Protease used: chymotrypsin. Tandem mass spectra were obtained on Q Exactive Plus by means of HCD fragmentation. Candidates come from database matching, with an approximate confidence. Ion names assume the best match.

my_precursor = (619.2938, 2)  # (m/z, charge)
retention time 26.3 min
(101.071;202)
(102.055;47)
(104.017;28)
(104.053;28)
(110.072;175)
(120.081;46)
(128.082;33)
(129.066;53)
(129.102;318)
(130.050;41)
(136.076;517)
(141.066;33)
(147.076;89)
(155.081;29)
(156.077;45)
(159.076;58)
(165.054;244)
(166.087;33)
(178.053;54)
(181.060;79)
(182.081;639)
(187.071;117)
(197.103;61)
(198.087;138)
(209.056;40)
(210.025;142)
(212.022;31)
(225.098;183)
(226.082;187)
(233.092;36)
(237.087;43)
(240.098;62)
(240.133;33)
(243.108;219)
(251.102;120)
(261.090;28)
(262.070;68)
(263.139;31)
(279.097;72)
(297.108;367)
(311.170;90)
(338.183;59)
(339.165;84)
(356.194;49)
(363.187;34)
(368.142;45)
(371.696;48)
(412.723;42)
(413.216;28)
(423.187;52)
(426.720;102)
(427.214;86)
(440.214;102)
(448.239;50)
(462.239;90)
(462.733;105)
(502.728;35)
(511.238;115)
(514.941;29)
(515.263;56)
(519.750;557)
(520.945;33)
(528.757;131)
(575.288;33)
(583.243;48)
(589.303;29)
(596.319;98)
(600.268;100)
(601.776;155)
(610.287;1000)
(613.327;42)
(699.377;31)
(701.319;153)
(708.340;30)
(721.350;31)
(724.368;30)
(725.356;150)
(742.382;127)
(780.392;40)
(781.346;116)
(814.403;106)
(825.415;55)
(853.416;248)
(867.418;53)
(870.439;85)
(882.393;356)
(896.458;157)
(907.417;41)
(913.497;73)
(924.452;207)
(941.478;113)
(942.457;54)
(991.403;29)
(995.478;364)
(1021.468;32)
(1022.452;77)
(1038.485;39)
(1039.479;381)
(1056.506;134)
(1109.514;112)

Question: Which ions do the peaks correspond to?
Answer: 182.081 y1, 297.108 y2, 368.142 y3, 781.346 y6, 882.393 y7, 995.478 y8, 1109.514 y9, 243.108 b2, 356.194 b3, 742.382 b6, 371.696 b6^2, 870.439 b7, 941.478 b8, 1056.506 b9, 528.757 b9^2, 279.097 y2-H2O, 225.098 b2-H2O, 226.082 b2-NH3, 338.183 b3-H2O, 339.165 b3-NH3, 440.214 b4-NH3, 596.319 b5-NH3, 724.368 b6-H2O, 725.356 b6-NH3, 853.416 b7-NH3, 426.720 b7-H2O^2, 427.214 b7-NH3^2, 924.452 b8-NH3, 462.239 b8-H2O^2, 462.733 b8-NH3^2, 1038.485 b9-H2O, 1039.479 b9-NH3, 519.750 b9-H2O^2, 101.071 a1, 610.287 parent-H2O^2, 159.076 AD-CO internal, 187.071 AD internal, 102.055 E immonium, 136.076 Y immonium

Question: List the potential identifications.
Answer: QNLTREQADY, probability 99%

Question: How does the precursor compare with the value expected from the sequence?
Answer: Error -0.3 ppm vs. calculated m/z 619.2940.

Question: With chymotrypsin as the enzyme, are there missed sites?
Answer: Yes, 1: after L3.

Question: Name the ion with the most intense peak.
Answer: The ion observed at m/z 610.287 is parent-H2O^2. It represents the whole peptide after loss of water.